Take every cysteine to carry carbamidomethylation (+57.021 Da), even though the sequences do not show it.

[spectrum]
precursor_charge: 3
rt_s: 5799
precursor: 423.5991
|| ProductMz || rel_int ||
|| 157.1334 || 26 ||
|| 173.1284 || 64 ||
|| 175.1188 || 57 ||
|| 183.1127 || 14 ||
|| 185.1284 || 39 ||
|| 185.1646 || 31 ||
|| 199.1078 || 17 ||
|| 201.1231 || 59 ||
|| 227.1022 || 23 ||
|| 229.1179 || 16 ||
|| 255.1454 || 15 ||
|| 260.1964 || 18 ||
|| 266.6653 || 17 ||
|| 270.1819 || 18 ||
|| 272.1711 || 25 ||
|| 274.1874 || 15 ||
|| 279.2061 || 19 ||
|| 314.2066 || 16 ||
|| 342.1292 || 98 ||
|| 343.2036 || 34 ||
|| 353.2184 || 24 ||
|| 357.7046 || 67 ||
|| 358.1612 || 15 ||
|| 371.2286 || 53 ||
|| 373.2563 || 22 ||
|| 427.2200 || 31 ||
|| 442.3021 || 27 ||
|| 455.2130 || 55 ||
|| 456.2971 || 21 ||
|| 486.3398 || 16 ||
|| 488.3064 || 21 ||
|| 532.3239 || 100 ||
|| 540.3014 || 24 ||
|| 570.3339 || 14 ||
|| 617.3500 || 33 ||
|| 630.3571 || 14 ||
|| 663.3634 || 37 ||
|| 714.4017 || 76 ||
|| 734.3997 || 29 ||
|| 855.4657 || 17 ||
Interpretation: VKLTIPEDLLK (0.99)
PTMs: none; Precursor mass error: +0.3 ppm; Matched intensity: 18%; Backbone bonds with an ion: 5 of 10; From protein: Multidrug resistance protein MdtA-like barrel-sandwich hybrid domain-containing protein (SPO0111, Q5LWQ4); Order not fixed by the main ion series: V1-T4, D8-L9, L10-K11
Interpreted peaks:
mz,ion
260.20,y2
357.70,y6^2
442.30,b4
488.31,y4
617.35,y5
714.40,y6

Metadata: The study's record names Alteromonas macleodii and Ruegeria pomeroyi DSS-3. Sample conditions: strain: DSS-3; material: cells; medium: glucose + acetate. The protein sample was treated with trypsin for digestion. The mass spectrometer was Orbitrap Fusion.